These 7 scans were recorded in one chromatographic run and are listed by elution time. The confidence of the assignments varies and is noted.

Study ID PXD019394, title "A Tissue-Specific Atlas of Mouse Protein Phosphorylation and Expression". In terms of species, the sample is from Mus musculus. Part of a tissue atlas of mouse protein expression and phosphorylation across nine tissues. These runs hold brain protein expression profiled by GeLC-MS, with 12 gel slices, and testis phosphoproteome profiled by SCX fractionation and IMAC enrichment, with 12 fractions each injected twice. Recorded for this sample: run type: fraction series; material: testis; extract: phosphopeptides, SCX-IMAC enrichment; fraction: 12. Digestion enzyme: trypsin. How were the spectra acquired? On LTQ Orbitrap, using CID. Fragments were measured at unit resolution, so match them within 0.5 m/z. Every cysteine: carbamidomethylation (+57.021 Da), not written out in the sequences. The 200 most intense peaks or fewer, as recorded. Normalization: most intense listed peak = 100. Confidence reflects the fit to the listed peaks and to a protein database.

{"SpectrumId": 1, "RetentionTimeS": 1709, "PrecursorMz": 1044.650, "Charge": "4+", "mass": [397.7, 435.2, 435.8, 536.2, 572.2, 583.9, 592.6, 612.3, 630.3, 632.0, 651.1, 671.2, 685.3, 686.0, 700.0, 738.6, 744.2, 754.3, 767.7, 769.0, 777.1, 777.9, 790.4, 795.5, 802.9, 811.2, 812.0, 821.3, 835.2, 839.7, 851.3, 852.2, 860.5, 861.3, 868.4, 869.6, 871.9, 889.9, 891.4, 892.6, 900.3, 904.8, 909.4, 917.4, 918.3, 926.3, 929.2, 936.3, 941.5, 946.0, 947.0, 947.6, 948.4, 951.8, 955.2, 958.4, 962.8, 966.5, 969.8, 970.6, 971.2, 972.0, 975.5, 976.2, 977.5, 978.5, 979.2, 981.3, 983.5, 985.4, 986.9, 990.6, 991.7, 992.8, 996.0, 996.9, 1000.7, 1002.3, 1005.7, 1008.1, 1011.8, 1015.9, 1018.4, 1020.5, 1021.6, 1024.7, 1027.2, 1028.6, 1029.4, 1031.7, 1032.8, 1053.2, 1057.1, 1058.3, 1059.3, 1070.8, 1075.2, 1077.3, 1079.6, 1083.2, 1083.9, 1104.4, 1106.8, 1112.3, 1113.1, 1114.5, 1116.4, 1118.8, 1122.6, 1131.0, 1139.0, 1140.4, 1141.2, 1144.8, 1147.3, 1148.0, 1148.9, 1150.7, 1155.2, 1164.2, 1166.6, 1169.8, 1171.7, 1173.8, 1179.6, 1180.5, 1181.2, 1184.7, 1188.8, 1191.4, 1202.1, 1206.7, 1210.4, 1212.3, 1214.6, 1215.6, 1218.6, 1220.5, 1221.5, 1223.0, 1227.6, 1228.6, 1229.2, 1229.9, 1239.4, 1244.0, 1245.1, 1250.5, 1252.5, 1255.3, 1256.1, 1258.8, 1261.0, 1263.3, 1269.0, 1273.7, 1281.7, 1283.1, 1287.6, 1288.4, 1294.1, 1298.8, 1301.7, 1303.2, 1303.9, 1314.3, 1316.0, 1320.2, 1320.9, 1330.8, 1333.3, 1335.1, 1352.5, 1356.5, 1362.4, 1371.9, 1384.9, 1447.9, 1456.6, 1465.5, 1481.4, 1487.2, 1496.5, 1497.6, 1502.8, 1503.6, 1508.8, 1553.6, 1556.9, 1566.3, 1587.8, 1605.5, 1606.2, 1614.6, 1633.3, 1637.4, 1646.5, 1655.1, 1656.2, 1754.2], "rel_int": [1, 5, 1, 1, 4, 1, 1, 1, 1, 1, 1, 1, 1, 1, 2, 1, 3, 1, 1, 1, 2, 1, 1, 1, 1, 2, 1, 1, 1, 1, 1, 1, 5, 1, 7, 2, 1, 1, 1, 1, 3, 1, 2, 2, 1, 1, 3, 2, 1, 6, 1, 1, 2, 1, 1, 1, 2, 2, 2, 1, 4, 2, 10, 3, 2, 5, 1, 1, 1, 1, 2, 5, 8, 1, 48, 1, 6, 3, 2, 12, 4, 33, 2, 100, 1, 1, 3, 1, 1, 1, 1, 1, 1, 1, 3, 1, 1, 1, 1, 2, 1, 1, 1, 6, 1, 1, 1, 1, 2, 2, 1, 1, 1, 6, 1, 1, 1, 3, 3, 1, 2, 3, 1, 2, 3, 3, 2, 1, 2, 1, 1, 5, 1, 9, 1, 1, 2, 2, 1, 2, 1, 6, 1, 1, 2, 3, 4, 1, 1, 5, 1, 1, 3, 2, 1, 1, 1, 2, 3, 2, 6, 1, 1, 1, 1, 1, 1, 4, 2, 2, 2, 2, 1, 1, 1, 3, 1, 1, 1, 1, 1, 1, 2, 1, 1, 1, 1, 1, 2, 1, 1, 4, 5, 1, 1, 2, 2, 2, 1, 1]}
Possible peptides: not identified

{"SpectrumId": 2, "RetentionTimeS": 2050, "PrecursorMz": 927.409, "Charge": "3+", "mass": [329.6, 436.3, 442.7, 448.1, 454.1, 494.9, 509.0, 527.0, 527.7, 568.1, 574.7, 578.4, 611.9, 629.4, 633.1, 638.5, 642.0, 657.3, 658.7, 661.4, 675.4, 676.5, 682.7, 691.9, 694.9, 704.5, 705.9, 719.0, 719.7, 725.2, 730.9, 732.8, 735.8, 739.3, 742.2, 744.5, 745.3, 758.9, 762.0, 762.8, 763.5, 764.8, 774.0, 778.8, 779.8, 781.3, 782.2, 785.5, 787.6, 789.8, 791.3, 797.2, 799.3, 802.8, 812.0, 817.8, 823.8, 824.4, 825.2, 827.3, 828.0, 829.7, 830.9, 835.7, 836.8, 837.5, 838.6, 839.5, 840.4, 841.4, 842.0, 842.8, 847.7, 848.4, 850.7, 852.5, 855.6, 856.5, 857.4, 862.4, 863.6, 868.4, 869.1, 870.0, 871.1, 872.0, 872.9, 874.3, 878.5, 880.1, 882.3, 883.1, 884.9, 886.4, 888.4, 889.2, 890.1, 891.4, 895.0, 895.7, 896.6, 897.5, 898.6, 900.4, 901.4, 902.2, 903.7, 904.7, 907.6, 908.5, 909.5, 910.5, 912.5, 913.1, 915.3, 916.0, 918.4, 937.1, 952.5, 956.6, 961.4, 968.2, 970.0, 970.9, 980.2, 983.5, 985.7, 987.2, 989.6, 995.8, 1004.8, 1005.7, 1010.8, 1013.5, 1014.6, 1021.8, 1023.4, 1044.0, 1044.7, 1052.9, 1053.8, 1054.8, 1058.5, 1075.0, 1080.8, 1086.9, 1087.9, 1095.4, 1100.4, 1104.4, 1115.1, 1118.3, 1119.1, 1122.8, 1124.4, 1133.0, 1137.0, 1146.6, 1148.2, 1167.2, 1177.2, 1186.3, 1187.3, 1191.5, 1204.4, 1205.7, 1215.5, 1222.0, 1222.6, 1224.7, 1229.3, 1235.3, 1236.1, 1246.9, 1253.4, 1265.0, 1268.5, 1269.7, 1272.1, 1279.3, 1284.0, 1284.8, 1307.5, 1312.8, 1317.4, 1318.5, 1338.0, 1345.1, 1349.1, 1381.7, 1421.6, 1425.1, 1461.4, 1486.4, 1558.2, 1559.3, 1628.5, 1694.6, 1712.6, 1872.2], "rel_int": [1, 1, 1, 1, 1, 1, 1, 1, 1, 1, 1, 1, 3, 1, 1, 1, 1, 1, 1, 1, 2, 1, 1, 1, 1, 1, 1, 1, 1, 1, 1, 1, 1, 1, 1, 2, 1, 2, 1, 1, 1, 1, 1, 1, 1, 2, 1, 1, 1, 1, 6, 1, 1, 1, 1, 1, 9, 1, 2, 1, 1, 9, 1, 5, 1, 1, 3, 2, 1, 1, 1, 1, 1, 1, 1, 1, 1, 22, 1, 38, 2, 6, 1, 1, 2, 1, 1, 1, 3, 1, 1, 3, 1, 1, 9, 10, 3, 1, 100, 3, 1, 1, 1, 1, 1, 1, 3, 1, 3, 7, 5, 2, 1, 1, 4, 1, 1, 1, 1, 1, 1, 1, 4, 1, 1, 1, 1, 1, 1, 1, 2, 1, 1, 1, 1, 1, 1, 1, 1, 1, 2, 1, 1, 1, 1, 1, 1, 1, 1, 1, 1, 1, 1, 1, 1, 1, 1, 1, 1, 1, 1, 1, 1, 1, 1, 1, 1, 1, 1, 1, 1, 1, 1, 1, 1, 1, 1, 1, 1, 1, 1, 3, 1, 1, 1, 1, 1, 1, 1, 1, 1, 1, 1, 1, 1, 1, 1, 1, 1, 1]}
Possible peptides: {"VNPHKVS(ph)PAS(ph)S(ph)VDSNIPSSQAYKK": "30%", "VNPHKVS(ph)PASS(ph)VDS(ph)NIPSSQAYKK": "10%", "VNPHKVS(ph)PAS(ph)SVDS(ph)NIPSSQAYKK": "10%"}
Localization is not certain.
Interpreted peaks, assuming the first: 908.5: y8+, 611.9: y11++, 970.0: y17++, 856.5: y22+++, 675.4: b6+, 823.8: b14++ or y22-H3PO4+++, 888.4: b16-H3PO4++ or y23-H2O+++, 895.0: precursor-H3PO4+++, 676.5: b6+ isotope, 909.5: y8+ isotope

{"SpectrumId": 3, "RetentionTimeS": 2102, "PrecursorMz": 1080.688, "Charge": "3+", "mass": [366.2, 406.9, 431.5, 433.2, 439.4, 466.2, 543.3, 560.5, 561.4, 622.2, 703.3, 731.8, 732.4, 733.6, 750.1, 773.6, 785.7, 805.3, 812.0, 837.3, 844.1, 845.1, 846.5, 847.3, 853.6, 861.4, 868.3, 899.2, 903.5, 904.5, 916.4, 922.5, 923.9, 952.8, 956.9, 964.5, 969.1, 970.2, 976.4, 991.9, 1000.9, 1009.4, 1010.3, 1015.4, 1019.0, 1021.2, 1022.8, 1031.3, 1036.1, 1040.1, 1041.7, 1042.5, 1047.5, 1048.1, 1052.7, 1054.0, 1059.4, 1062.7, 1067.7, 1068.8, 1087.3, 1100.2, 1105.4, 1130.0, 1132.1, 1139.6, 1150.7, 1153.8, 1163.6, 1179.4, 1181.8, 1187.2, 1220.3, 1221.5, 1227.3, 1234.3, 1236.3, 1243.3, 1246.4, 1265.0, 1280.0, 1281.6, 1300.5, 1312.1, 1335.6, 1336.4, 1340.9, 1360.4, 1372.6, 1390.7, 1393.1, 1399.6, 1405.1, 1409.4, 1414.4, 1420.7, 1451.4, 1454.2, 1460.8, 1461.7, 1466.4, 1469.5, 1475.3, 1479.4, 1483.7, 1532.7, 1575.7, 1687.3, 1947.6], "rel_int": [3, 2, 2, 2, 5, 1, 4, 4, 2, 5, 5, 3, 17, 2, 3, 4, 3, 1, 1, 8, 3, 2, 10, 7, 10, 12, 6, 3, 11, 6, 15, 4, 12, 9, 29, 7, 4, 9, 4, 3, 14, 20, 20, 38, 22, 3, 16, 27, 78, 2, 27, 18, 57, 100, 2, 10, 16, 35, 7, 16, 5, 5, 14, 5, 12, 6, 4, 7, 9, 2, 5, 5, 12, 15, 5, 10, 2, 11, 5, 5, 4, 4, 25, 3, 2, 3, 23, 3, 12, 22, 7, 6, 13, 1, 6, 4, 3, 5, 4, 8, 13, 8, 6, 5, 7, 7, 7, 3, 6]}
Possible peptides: {"S(ph)SGTFCYCHPDS(ph)ETDDDEDEGDEQQR selected as M+1": "20%", "SSGTFCYCHPDS(ph)ET(ph)DDDEDEGDEQQR selected as M+1": "15%", "S(ph)SGTFCYCHPDSET(ph)DDDEDEGDEQQR selected as M+1": "15%", "S(ph)S(ph)GTFCYCHPDSETDDDEDEGDEQQR selected as M+1": "15%"}
Localization is not certain.
Interpreted peaks, assuming the first: 732.4: y6+, 861.4: y7+, 976.4: y8+, 1105.4: y9+, 1220.3: y10+, 1335.6: y11+, 952.8: b15++, 1067.7: b17++, 1130.0: y19-H3PO4++, 622.2: b6-H3PO4+, 1179.4: b10-H3PO4+, 846.5: b14-H3PO4++, 1234.3: b21-H3PO4++, 1015.4: a8+, 1019.0: b17-H3PO4++ or y25-H2O+++, 1340.9: b22++ or y21++, 1405.1: b23++ or y22-H2O++, 1048.1: precursor-H3PO4+++, 733.6: y6+ isotope

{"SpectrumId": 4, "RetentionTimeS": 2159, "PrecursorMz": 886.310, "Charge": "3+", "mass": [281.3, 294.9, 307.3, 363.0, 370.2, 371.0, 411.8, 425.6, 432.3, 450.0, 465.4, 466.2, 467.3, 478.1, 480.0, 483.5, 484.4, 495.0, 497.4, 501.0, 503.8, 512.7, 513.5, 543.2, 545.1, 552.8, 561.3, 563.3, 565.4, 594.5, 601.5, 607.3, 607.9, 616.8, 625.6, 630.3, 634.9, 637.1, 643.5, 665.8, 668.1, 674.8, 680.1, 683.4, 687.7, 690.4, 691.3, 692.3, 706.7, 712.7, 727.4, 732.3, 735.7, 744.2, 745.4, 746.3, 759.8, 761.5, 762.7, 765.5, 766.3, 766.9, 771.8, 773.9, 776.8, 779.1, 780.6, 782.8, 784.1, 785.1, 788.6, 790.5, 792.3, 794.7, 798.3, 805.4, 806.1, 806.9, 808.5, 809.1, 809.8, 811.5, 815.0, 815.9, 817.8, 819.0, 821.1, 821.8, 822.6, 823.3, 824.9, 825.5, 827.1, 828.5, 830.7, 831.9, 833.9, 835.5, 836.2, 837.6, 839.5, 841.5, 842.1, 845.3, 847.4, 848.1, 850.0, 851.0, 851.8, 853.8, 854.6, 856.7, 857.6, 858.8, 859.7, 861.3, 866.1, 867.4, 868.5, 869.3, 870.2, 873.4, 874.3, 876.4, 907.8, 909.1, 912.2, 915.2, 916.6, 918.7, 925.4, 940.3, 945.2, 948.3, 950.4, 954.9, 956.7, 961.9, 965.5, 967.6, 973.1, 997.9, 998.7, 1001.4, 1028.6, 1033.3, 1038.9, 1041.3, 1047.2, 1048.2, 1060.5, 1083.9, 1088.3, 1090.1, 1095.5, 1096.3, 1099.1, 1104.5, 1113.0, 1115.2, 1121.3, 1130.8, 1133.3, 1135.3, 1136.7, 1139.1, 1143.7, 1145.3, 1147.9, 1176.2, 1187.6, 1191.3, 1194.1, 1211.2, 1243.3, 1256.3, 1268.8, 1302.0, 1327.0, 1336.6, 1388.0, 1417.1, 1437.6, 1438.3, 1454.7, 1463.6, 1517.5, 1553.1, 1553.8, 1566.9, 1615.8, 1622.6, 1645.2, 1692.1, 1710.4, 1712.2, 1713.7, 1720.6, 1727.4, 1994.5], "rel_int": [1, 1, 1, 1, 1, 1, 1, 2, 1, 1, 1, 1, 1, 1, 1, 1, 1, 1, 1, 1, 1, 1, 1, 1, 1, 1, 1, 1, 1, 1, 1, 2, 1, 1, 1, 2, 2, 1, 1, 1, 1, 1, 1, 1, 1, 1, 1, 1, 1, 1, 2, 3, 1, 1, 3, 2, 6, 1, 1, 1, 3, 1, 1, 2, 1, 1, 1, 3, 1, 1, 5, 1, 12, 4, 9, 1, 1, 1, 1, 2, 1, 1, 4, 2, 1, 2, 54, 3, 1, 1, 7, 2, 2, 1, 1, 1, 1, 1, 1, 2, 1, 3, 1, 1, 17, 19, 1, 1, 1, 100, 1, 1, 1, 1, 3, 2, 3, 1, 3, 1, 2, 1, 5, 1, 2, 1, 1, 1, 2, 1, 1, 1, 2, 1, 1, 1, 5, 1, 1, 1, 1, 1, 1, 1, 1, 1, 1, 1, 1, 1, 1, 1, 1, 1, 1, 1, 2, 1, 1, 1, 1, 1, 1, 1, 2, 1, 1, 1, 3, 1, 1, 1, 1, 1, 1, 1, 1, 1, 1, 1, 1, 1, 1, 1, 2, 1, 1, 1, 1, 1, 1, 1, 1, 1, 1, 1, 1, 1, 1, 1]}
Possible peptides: {"SPGKLFDS(ph)S(ph)DDEDS(ph)DSKEDSTR": "60%", "SPGKLFDS(ph)S(ph)DDEDSDS(ph)KEDSTR": "20%"}
Localization is not certain.
Interpreted peaks, assuming the first: 732.3: y12++, 956.7: y15++, 745.4: b7+, 1147.9: b19++, 794.7: b20+++, 907.8: y15-H3PO4++, 792.3: y20-H3PO4+++, 1099.1: b19-H3PO4++, 853.8: precursor-H3PO4+++

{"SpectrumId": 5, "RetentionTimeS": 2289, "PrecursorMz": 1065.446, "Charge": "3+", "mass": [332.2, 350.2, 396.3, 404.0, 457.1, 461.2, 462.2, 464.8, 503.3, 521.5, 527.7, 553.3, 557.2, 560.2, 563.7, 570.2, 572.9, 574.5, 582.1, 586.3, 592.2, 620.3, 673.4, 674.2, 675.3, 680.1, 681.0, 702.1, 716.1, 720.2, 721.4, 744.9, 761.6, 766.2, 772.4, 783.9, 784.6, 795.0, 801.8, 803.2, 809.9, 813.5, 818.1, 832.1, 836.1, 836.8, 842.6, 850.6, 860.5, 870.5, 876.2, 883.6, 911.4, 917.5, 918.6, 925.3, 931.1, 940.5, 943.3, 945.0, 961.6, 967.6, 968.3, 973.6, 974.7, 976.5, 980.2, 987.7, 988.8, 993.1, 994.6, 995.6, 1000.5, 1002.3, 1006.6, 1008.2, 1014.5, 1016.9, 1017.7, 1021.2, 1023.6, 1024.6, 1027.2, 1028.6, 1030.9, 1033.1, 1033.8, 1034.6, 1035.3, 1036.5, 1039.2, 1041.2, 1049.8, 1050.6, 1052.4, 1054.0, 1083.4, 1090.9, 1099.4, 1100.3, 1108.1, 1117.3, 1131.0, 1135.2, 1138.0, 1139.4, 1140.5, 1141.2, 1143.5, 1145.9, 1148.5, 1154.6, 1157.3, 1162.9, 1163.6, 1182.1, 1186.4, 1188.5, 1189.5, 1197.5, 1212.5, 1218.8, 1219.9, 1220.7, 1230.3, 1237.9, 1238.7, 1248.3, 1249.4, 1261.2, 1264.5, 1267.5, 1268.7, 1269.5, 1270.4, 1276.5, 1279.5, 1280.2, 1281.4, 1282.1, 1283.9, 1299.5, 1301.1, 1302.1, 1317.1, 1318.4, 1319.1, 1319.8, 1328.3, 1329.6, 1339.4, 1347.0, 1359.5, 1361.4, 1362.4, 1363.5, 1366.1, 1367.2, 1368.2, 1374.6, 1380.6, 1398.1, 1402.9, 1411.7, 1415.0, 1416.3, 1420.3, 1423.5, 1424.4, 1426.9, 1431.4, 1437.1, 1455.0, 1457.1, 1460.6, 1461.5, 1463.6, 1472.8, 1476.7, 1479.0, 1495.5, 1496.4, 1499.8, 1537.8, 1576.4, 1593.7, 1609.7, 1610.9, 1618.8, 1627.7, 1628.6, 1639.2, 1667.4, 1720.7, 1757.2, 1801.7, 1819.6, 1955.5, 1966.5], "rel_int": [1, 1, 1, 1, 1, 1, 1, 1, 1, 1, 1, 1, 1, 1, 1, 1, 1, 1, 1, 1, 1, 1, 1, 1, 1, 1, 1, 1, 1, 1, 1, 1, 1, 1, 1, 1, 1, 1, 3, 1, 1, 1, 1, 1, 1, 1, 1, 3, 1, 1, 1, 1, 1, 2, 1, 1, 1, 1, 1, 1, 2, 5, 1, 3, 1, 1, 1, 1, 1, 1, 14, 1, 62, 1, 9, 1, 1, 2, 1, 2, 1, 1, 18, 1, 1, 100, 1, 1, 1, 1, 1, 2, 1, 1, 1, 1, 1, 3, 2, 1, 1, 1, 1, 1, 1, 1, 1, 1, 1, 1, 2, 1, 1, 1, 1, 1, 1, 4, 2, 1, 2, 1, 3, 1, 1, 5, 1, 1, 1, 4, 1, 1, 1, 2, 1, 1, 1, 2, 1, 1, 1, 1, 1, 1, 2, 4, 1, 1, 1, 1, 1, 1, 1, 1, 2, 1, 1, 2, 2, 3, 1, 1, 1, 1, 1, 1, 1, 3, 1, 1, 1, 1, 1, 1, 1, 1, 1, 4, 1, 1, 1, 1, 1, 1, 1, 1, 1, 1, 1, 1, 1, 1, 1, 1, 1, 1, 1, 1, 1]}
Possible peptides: {"HIVNGAKPNTES(ph)EEIS(ph)S(ph)EDDELVGEKK": "60%", "HIVNGAKPNT(ph)ESEEIS(ph)S(ph)EDDELVGEKK": "20%", "HIVNGAKPNT(ph)ES(ph)EEIS(ph)SEDDELVGEKK": "5%"}
Localization is not certain.
Interpreted peaks, assuming the first: 1237.9: y20++, 1472.8: y25++, 850.6: b15++, 1317.1: y23-H3PO4++, 801.8: b15-H3PO4++, 1090.9: b19-H3PO4++, 1033.1: precursor-H3PO4+++

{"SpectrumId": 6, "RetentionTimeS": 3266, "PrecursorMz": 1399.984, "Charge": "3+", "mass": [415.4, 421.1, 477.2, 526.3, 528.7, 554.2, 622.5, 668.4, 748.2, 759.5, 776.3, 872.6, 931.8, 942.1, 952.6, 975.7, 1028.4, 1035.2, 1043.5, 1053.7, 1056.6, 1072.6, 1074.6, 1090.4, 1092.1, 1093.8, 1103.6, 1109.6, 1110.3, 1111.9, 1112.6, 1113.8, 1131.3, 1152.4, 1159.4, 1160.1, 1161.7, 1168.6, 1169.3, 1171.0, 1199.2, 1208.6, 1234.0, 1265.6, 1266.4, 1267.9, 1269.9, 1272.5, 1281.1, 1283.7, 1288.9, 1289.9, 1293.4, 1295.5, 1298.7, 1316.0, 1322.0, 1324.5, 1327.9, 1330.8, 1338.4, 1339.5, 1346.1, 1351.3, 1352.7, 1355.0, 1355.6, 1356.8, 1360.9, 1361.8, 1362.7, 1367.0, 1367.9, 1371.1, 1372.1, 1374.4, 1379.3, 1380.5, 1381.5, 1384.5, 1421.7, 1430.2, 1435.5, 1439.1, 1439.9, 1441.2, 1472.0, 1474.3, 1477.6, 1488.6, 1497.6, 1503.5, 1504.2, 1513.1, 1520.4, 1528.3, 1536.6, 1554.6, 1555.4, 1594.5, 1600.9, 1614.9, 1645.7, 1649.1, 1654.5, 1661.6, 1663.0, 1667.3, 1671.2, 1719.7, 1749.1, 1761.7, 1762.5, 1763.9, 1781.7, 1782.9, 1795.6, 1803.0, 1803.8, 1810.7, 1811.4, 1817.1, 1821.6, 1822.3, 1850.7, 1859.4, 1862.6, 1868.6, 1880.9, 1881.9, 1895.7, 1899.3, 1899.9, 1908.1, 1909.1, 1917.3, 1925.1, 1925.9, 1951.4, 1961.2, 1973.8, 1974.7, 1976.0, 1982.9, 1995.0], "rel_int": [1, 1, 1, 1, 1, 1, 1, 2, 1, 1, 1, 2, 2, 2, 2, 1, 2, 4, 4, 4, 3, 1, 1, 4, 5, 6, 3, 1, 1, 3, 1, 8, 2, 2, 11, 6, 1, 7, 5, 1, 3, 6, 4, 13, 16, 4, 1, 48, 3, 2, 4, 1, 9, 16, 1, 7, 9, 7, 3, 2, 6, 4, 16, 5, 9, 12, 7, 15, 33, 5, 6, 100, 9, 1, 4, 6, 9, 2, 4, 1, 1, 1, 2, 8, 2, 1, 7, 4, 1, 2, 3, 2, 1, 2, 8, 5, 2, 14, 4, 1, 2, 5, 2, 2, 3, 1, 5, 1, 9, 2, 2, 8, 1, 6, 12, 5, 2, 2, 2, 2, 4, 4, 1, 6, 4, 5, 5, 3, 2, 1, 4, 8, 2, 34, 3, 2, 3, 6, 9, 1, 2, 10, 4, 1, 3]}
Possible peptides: {"SKS(ph)PPPPEEEAKDEEEDQTLVNLDTYTSDLHFQISK selected as M+1": "50%", "S(ph)KSPPPPEEEAKDEEEDQTLVNLDTYTSDLHFQISK selected as M+1": "35%"}
Localization is not certain.
Interpreted peaks, assuming the first: 872.6: y7+, 1554.6: y13+, 1781.7: y15+, 1880.9: y16+, 1520.4: y26++, 1649.1: y28++, 1908.1: y33++, 1272.5: y33+++, 1974.7: b17+, 1208.6: b21++, 1265.6: b22++, 1379.3: b24++, 1663.0: b29++, 1925.9: b33++, 1976.0: y17-H2O+, 1266.4: y33-H2O+++, 1295.5: y34-H3PO4+++, 1374.4: b13-H3PO4+, 1761.7: b16-H3PO4+, 1513.1: b27-H3PO4++, 1671.2: b30-H3PO4++, 1159.4: b21-H3PO4++ or b20++, 1322.0: b23++ or b34+++, 1899.3: y33-NH3++ or y33-H2O++, 1367.0: precursor-H3PO4+++, 1881.9: y16+ isotope

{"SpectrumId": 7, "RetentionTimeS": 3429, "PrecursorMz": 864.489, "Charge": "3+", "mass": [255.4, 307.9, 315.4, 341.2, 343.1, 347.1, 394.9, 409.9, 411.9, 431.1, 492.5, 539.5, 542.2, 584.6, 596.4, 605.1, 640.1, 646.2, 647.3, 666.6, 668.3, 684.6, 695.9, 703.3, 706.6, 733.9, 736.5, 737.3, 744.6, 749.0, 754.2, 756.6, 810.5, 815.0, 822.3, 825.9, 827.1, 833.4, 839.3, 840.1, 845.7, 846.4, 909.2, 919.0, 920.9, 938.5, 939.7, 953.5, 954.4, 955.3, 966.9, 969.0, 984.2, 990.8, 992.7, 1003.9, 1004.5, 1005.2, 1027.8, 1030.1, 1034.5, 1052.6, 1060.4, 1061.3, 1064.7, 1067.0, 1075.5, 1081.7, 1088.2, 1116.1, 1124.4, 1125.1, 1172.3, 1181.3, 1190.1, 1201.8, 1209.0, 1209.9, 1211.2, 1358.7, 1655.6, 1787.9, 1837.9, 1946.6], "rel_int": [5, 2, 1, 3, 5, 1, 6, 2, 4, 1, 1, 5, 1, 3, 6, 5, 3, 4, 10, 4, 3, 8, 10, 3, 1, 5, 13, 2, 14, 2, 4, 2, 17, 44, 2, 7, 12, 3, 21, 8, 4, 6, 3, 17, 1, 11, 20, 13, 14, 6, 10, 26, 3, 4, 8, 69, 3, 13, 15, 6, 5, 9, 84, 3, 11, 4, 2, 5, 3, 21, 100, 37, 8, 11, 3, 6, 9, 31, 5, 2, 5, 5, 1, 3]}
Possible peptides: not identified